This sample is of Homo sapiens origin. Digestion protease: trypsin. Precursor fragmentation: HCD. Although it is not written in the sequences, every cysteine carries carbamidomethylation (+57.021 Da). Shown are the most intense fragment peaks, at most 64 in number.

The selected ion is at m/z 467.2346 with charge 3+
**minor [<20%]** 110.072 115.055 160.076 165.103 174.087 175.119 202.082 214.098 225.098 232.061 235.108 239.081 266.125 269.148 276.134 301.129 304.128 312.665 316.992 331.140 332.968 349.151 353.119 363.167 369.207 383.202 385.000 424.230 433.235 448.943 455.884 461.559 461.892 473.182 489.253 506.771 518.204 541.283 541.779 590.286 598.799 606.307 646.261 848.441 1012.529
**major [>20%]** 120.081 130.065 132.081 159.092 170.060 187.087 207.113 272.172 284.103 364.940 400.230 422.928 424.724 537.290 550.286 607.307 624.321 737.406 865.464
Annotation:
- 110.072: Imm-H
- 120.081: Imm-F
- 159.092: Imm-W
- 174.087: int. NS-CO
- 175.119: y(1)
- 202.082: int. NS
- 207.113: int. SF-CO
- 225.098: int. SH
- 235.108: int. SF
- 266.125: int. HQ
- 269.148: y(4)²⁺
- 272.172: y(2)
- 276.134: int. FQ
- 284.103: b(2)-NH3
- 301.129: b(2)
- 312.665: y(5)²⁺
- 331.140: int. NSF-H2O
- 349.151: int. NSF
- 363.167: int. SFQ
- 369.207: y(6)²⁺
- 383.202: y(3)-NH3
- 400.230: y(3)
- 424.230: y(7)-H2O²⁺
- 424.724: y(7)-NH3²⁺
- 433.235: y(7)²⁺
- 461.559: parent-NH3³⁺
- 506.771: y(8)²⁺
- 518.204: b(4)-NH3
- 537.290: y(4)
- 541.283: y(9)-H2O²⁺
- 541.779: y(9)-NH3²⁺
- 550.286: y(9)²⁺
- 598.799: y(10)-NH3²⁺
- 606.307: y(5)-H2O
- 607.307: y(10)²⁺
- 624.321: y(5)
- 646.261: b(5)-NH3
- 737.406: y(6)
- 848.441: y(7)-NH3
- 865.464: y(7)
- 1012.529: y(8)
Likeliest peptide: WNSFQLSHQPR (confidence 0.99)
Theoretical neutral mass: 1398.6793 Da | Mass error: +1.9 ppm | Explained intensity: 68% | Neutral mass: 1398.682 Da | Order not fixed by the main ion series: none